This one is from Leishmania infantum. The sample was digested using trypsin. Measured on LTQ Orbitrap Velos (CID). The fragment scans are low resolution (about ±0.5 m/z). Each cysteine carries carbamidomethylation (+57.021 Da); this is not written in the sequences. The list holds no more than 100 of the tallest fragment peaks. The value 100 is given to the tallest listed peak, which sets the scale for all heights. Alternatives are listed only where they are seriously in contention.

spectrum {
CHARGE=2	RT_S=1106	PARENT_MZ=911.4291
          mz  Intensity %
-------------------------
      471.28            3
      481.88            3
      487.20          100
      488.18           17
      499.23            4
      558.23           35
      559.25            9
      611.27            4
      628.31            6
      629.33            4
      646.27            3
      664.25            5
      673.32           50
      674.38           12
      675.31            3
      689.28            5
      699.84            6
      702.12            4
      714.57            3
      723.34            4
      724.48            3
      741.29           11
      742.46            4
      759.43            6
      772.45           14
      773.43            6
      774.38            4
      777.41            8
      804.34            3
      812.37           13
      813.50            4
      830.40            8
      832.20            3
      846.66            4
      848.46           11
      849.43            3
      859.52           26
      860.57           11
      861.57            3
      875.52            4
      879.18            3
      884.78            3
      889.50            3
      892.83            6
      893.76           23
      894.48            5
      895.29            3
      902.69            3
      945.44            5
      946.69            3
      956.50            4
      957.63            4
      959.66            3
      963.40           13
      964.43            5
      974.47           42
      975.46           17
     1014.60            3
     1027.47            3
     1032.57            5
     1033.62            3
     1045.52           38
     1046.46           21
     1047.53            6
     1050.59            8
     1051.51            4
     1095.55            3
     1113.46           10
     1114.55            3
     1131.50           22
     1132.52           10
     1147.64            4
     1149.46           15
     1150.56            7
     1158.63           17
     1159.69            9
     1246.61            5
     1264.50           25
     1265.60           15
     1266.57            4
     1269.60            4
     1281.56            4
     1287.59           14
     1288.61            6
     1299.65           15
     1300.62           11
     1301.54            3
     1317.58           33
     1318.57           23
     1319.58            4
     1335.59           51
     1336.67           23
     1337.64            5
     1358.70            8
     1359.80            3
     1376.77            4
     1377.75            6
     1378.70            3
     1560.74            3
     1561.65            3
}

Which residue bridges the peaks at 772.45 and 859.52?
The gap comes to 87.07. The residue that fits is serine (S), residue mass 87.03.

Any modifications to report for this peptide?
None to report.

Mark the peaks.
m/z 487.20: y4
m/z 488.18: y4 isotope
m/z 558.23: y5
m/z 559.25: y5 isotope
m/z 646.27: b7-H2O
m/z 664.25: b7
m/z 673.32: y6
m/z 674.38: y6 isotope
m/z 759.43: b8-H2O
m/z 772.45: y7
m/z 773.43: y7 isotope
m/z 777.41: b8
m/z 830.40: b9-H2O
m/z 848.46: b9
m/z 849.43: b9 isotope
m/z 859.52: y8
m/z 860.57: y8 isotope
m/z 945.44: b10-H2O
m/z 956.50: y9-H2O
m/z 963.40: b10
m/z 964.43: b10 isotope
m/z 974.47: y9
m/z 975.46: y9 isotope
m/z 1027.47: y10-H2O
m/z 1032.57: b11-H2O
m/z 1033.62: b11-H2O isotope
m/z 1045.52: y10
m/z 1046.46: y10 isotope
m/z 1050.59: b11
m/z 1051.51: b11 isotope
m/z 1131.50: b12-H2O
m/z 1132.52: b12-H2O isotope
m/z 1149.46: b12
m/z 1150.56: b12 isotope
m/z 1158.63: y11
m/z 1159.69: y11 isotope
m/z 1246.61: b13-H2O
m/z 1264.50: b13
m/z 1265.60: b13 isotope
m/z 1269.60: y12-H2O
m/z 1287.59: y12
m/z 1288.61: y12 isotope
m/z 1317.58: b14-H2O
m/z 1318.57: b14-H2O isotope
m/z 1335.59: b14
m/z 1336.67: b14 isotope
m/z 1358.70: y13
m/z 1359.80: y13 isotope
m/z 1560.74: b16
m/z 1561.65: b16 isotope

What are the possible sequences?
1. STSSTAELADSVDAPQSR [99%]

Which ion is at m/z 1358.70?
m/z 1358.70 is labelled y13, which refers to the last 13 residues (AELADSVDAPQSR), charge 1+.